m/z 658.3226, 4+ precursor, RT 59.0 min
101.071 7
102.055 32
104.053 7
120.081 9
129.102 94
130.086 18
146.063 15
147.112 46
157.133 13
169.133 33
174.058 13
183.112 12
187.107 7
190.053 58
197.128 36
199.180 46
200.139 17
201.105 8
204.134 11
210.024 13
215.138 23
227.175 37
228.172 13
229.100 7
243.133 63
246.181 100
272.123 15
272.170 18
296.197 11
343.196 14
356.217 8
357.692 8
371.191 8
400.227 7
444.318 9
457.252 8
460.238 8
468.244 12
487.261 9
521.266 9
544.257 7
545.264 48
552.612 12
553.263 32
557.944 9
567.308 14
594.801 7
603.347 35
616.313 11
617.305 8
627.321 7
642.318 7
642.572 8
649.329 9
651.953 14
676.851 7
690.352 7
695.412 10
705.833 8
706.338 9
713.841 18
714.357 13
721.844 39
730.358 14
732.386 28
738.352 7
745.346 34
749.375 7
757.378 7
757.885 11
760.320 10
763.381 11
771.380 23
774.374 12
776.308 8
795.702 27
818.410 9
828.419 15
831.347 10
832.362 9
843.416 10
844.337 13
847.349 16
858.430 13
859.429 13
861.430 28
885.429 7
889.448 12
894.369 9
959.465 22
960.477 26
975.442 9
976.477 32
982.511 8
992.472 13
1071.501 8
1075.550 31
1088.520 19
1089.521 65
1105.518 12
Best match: [Acetyl]-M[Oxidation]EDDKVAKPVVGDVPMEEGGKDVK (0.99)
Formula: C111H184N28O41S2
Precursor error: -0.1 ppm
Stretches of unproven order: E2-V6, P9-V10, V11-D13, G19-D22
Peak identities:
| m/z | ion |
|---|---|
| 147.112 | y1 |
| 246.181 | y2 |
| 603.347 | y6 |
| 732.386 | y7 |
| 861.430 | y8 |
| 992.472 | y9 |
| 1089.521 | y10 |
| 545.264 | y10 2+ |
| 594.801 | y11 2+ |
| 730.358 | y14 2+ |
| 828.419 | y16 2+ |
| 552.612 | y16 3+ |
| 190.053 | b1 |
| 776.308 | b6 |
| 847.349 | b7 |
| 975.442 | b8 |
| 721.844 | b13 2+ |
| 771.380 | b14 2+ |
| 885.429 | b16 2+ |
| 795.702 | b22 3+ |
| 129.102 | y1-H2O |
| 130.086 | y1-NH3 |
| 228.172 | y2-H2O |
| 343.196 | y3-H2O |
| 357.692 | y7-H2O 2+ |
| 843.416 | y8-H2O |
| 642.318 | parent-CH4SO 4+ |
| 272.123 | internal VGD |
| 296.197 | internal PVV |
| 371.191 | internal VVGD |
| 468.244 | internal PVVGD |
| 102.055 | imm E |
| 104.053 | imm M |
| 642.572 | parent-CH4SO 4+ isotope |

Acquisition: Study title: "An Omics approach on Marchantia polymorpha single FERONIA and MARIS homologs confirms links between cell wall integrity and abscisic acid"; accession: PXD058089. This one is from Marchantia polymorpha. Conditions of this sample: run type: fraction series; material: thallus with rhizoids; pooled conditions: Tak-1, Tak-2, Mpfer-1, Mpmri-1; extract: strong cation exchange fractionation; fraction: SCX fraction 6. Digestion: trypsin. Instrument used: Q Exactive Plus. Fragmentation used: HCD.